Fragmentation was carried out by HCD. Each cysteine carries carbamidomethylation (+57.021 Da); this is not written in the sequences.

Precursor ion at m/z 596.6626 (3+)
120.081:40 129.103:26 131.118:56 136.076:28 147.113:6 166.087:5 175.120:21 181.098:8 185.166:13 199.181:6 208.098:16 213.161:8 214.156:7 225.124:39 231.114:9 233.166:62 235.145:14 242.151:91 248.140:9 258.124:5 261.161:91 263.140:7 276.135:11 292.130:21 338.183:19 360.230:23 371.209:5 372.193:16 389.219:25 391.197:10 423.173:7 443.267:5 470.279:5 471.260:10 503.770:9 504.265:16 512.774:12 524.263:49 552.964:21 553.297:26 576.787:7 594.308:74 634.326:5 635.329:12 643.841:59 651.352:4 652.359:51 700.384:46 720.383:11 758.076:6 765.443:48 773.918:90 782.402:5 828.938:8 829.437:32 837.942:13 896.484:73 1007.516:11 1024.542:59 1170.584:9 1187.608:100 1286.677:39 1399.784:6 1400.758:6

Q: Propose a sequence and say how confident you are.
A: IQFLVYQM[+15.9949]LKGLRY (0.90)

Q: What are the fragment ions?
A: y2 at 338.183, y7 at 896.484, y8 at 1024.542, y8 2+ at 512.774, y9 at 1187.608, y9 2+ at 594.308, y10 at 1286.677, y10 2+ at 643.841, y11 at 1399.784, y11 2+ at 700.384, y12 2+ at 773.918, y13 2+ at 837.942, b2 at 242.151, b3 at 389.219, y8-NH3 at 1007.516, y8-NH3 2+ at 504.265, y9-NH3 at 1170.584, y10-NH3 2+ at 635.329, y13-NH3 2+ at 829.437, b2-NH3 at 225.124, b3-H2O at 371.209, b3-NH3 at 372.193, a2 at 214.156, imm. F at 120.081, imm. Y at 136.076

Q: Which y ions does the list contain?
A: y2, y7, y8, y9, y10, y11, y12 and y13.

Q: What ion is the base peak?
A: The peak at m/z 1187.608 is the ion y9, which here means the last 9 residues (YQMLKGLRY), charge 1+.

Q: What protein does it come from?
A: Mitogen-activated protein kinase 12 (MAPK12, P53778), residues 130 to 143.